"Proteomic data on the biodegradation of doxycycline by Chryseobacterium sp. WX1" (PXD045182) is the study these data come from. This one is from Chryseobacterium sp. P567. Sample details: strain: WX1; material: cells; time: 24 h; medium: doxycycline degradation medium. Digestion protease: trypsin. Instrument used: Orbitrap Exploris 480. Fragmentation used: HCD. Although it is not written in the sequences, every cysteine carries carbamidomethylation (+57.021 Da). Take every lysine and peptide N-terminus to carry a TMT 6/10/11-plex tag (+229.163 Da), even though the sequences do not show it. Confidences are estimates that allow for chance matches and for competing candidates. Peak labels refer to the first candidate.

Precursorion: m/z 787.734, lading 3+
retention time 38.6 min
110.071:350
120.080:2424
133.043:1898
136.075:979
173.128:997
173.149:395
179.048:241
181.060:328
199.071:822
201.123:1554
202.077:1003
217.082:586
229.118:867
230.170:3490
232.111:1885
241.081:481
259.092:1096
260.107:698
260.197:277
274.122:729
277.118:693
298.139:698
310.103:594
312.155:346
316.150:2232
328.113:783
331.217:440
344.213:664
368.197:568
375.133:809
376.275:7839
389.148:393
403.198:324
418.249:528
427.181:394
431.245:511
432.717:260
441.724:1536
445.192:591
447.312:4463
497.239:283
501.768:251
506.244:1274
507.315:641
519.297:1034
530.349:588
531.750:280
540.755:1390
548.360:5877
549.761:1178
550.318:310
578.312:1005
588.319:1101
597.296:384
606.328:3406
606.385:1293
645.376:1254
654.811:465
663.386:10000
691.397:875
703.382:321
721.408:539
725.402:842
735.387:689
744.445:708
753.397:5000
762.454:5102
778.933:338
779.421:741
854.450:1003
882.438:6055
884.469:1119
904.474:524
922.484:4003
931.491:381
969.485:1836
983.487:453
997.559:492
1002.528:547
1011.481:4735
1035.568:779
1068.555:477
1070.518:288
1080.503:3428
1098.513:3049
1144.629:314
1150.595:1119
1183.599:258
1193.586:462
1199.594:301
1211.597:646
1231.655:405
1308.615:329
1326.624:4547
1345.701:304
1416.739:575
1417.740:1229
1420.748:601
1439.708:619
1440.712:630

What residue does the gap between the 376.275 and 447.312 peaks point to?
gap=71.037; residue=alanine (A); residue mass=71.037

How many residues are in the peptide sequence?
Its length is 17 residues.

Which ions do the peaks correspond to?
376.28 → y_1
447.31 → y_2
548.36 → y_3
663.39 → y_4
762.45 → y_5
922.48 → y_6
1035.57 → y_7
1150.60 → y_8
331.22 → b_1
418.25 → b_2
519.30 → b_3
606.33 → b_4
753.40 → b_5
882.44 → b_6
1011.48 → b_7
1098.51 → b_8
1211.60 → b_9
1326.62 → b_10
1439.71 → b_11
530.35 → y_3-H2O
645.38 → y_4-H2O
744.45 → y_5-H2O
904.47 → y_6-H2O
588.32 → b_4-H2O
735.39 → b_5-H2O
1080.50 → b_8-H2O
1193.59 → b_9-H2O
1308.62 → b_10-H2O
725.40 → a_5
854.45 → a_6
983.49 → a_7
1070.52 → a_8
1183.60 → a_9
173.13 → int. SL-CO
199.07 → int. ES-H2O
201.12 → int. SL
217.08 → int. ES
229.12 → int. LD
232.11 → int. CV-CO
241.08 → int. EE-H2O
259.09 → int. EE
260.11 → int. CV
274.12 → int. LC
277.12 → int. FE
298.14 → int. SLD-H2O
316.15 → int. SLD
375.13 → int. CVD
389.15 → int. DLC
445.19 → int. ESLD
120.08 → Imm-F
133.04 → Imm-C(cam)
230.17 → whole tag
1440.71 → b_11 isotope

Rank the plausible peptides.
TSTSFEESLDLCVDTAK [0.99]

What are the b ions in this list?
b1, b2, b3, b4, b5, b6, b7, b8, b9, b10 and b11.

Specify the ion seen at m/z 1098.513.
The ion at m/z 1098.513 is b_8, corresponding to the first 8 residues (TSTSFEES), charge 1+.

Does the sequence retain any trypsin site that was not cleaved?
Zero missed sites.

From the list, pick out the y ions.
y1, y2, y3, y4, y5, y6, y7 and y8.